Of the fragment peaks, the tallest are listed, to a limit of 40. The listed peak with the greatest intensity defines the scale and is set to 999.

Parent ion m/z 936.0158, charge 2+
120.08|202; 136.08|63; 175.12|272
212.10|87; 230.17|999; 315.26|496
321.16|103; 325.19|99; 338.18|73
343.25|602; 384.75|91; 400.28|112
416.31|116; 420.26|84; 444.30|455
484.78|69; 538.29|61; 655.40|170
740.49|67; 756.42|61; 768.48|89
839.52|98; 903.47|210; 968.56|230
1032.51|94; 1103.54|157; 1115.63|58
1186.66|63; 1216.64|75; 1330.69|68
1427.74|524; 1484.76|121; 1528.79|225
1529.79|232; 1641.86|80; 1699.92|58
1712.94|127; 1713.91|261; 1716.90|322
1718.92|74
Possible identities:
#1 (+229.16)-ITPNLAEFAFSLYR 99%
Modified residues: a TMT 6/10/11-plex tag on the N-terminus
Monoisotopic mass: 1870.0192 Da
Error: -1.1 ppm
Cleavages seen: 12 of 13
Protein: Alpha-1-antitrypsin (SERPINA1, P01009)
Taxon: Homo sapiens
Neutral mass: 1870.017 Da
Stretches of unproven order: S11-L12
Ion assignments: 175.12 y1, 338.18 y2, 538.29 y4, 756.42 y6, 903.47 y7, 1032.51 y8, 1103.54 y9, 1216.64 y10, 1330.69 y11, 1427.74 y12, 1528.79 y13, 343.25 b1, 444.30 b2, 655.40 b4, 768.48 b5, 839.52 b6, 968.56 b7, 1115.63 b8, 1186.66 b9, 321.16 y2-17, 315.26 a1, 416.31 a2, 740.49 a5, 212.10 internal-PN, 325.19 internal-PNL, 120.08 Imm-F, 136.08 Imm-Y, 230.17 intact tag, 1529.79 y13 iso1

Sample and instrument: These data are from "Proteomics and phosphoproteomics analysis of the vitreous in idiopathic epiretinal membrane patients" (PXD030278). In terms of species, the sample is from Homo sapiens. Experimental condition: material: vitreous humor. The digest was prepared with trypsin. The peptide ions were fragmented by HCD; the mass spectrometer was Orbitrap Exploris 480.